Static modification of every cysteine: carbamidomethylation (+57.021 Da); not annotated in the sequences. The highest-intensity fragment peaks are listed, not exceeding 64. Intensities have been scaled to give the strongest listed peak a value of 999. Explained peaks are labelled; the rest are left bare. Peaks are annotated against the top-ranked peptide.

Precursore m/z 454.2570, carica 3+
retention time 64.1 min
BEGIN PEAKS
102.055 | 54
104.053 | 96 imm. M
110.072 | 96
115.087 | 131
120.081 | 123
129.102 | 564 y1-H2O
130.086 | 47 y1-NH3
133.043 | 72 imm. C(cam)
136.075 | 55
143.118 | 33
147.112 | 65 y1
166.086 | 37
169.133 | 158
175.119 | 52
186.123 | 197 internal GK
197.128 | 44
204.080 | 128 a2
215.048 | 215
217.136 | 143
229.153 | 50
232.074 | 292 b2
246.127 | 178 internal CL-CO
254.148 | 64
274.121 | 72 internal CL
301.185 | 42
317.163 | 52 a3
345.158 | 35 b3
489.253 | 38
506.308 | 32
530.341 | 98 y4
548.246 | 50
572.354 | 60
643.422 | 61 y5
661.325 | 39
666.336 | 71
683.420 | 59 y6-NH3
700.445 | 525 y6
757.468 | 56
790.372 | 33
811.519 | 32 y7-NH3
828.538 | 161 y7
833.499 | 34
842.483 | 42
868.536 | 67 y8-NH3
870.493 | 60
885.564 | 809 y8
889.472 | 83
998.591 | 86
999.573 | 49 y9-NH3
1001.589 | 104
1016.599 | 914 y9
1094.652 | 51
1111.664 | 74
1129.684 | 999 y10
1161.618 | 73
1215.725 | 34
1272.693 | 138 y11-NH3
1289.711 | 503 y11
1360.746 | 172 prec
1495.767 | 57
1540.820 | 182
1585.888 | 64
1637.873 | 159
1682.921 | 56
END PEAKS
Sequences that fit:
1. ACLMGKGLNRLK [high]
Modifications: only the fixed ones; Theoretical neutral mass: 1359.7479 Da; Bonds covered: 9 of 11; Organism: Mus musculus; Order not shown by the fragments: N9-L11

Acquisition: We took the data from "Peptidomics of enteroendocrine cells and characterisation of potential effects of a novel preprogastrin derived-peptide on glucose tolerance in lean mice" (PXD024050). Sample species: Mus musculus. The peptides were not produced by a protease digestion step. MS instrument: Q Exactive.